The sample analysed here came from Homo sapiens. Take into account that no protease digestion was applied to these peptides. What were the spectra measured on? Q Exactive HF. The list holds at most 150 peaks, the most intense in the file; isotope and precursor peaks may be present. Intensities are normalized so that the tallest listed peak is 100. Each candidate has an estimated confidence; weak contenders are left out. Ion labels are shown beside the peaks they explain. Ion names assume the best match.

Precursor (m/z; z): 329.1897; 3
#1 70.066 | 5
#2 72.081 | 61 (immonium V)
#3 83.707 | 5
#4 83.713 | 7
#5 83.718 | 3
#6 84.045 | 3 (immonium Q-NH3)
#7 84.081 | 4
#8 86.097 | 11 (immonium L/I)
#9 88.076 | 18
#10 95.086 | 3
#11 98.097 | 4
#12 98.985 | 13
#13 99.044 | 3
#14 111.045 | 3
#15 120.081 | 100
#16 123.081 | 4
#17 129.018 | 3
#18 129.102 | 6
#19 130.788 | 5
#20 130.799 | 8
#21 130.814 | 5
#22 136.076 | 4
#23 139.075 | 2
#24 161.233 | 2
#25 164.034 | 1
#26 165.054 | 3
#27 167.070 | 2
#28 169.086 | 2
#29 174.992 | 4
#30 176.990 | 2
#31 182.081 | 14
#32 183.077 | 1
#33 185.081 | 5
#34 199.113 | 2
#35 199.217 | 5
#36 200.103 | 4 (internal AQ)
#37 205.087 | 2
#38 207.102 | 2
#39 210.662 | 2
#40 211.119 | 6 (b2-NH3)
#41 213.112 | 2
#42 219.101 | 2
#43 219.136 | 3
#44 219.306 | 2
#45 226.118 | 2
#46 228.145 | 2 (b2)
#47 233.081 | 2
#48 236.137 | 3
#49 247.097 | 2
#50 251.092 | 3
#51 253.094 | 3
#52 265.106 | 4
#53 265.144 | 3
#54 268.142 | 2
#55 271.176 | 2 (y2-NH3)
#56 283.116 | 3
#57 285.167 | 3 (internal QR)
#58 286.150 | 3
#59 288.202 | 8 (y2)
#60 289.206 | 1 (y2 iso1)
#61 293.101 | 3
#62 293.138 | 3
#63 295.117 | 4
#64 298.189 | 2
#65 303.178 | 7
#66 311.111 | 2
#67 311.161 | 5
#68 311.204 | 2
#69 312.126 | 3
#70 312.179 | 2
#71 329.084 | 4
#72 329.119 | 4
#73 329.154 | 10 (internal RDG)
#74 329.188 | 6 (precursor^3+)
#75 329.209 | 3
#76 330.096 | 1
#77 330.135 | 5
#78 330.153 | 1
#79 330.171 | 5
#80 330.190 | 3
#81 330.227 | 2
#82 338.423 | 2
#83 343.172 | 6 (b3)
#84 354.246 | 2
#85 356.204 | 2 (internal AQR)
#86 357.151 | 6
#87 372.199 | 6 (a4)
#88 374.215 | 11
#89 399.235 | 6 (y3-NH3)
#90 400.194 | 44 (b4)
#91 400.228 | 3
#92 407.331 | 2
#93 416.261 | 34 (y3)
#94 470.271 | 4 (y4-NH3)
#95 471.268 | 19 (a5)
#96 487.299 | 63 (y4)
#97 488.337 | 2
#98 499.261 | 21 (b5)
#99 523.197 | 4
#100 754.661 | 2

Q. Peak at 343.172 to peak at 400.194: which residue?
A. The residue mass of glycine (G) is 57.021, which matches the gap of 57.022.

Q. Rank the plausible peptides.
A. ARDGVAQRL, 0.99

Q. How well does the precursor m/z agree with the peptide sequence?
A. The calculated m/z is 329.1894, so the error is +0.8 ppm.

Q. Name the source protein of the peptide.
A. Interferon-induced 35 kDa protein (IFI35, P80217), residues 184 to 192.

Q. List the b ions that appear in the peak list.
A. b2, b3, b4 and b5.

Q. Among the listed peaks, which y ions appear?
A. y2, y3 and y4.